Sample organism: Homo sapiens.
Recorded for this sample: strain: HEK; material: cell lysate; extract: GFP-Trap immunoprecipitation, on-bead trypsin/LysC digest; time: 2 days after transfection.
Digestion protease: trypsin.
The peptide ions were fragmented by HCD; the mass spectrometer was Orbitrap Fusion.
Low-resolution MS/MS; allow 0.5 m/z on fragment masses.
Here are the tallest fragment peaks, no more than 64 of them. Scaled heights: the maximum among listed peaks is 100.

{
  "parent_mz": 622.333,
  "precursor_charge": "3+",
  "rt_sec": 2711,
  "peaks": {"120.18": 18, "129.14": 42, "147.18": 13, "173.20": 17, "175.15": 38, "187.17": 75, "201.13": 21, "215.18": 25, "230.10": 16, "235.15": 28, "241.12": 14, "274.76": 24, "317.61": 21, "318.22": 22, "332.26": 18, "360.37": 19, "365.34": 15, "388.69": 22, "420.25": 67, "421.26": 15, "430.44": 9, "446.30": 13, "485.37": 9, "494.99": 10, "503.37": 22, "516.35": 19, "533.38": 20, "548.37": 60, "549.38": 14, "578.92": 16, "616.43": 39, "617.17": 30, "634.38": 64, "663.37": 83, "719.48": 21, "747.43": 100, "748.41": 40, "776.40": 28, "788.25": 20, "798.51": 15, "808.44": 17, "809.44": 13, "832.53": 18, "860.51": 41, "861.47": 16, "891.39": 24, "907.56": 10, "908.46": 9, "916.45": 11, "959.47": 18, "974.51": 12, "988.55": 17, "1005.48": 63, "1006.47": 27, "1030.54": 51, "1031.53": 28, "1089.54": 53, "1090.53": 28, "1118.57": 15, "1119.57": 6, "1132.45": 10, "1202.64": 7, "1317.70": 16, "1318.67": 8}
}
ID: TRFQTLINDLDKSTGR, high, 99%
Modifications: none
Molecular formula: C79H133N25O27
Theoretical neutral mass: 1863.9803 Da
Matched intensity: 66%
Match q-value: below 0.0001
Source protein: Disheveled-associated activator of morphogenesis 1 (DAAM1, Q9Y4D1)
Species: Homo sapiens
Observed mass: 1863.977 Da
Residues the ladder does not order: T1-Q4, S13-G15
Explained peaks: 120.18 [F immonium], 175.15 [y1+], 215.18 [y2-NH3+], 230.10 [a2+], 241.12 [b2-NH3+], 274.76 [y5++], 317.61 [b5++], 332.26 [y6++], 388.69 [y7++], 420.25 [y4+], 421.26 [y4+ isotope], 446.30 [y8++], 503.37 [y9++], 516.35 [b4-NH3+], 533.38 [b4+], 548.37 [y5+], 549.38 [y5+ isotope], 634.38 [b5+], 663.37 [y6+], 719.48 [a6+], 747.43 [b6+], 748.41 [b6+ isotope], 776.40 [y7+], 808.44 [b14-H2O++], 832.53 [a7+], 860.51 [b7+], 861.47 [b7+ isotope], 891.39 [y8+], 974.51 [b8+], 1005.48 [y9+], 1006.47 [y9+ isotope], 1089.54 [b9+], 1090.53 [b9+ isotope], 1118.57 [y10+], 1119.57 [y10+ isotope], 1202.64 [b10+], 1317.70 [b11+], 1318.67 [b11+ isotope]